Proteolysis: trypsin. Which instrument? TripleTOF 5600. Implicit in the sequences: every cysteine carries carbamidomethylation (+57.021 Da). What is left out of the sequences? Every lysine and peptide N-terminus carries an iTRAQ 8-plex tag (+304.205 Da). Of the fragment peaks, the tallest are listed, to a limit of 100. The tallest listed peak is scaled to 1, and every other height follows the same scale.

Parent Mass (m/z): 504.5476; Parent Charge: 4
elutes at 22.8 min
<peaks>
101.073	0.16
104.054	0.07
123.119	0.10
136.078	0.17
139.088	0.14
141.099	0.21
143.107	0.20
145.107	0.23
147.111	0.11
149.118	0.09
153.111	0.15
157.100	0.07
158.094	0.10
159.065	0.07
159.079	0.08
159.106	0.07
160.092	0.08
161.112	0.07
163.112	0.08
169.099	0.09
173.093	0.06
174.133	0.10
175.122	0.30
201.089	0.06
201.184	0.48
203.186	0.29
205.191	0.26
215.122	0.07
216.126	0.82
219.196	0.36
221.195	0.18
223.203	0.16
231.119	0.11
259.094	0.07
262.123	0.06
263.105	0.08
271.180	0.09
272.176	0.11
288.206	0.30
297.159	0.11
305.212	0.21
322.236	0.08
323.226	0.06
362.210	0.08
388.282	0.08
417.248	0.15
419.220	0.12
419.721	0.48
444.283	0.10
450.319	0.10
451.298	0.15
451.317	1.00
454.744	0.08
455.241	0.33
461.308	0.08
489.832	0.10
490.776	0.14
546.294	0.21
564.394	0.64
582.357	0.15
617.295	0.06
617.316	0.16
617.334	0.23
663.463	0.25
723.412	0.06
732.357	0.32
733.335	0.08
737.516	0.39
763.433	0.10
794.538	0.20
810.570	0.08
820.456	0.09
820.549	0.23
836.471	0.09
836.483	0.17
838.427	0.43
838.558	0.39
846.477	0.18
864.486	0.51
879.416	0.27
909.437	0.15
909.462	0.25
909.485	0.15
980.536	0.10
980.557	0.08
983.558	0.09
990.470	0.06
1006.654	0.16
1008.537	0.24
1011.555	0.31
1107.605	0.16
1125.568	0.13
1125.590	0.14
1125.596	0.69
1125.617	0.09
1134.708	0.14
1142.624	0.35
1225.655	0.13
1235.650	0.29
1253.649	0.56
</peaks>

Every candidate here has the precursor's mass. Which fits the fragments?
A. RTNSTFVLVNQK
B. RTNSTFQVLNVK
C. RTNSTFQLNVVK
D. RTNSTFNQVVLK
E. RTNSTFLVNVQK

Which one? D, RTNSTFNQVVLK. Number of matched b and y ions: 5 for A, 5 for B, 5 for C, 9 for D and 5 for E.

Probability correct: 0.99
Peak labels: 451.32 -> y1+, 564.39 -> y2+, 663.46 -> y3+, 461.31 -> b1+, 763.43 -> b4+, 864.49 -> b5+, 1011.56 -> b6+, 1125.60 -> b7+, 1253.65 -> b8+, 846.48 -> b5-H2O+, 1107.61 -> b7-H2O+, 1235.65 -> b8-H2O+, 836.48 -> a5+, 983.56 -> a6+, 1225.66 -> a8+, 305.21 -> cleaved tag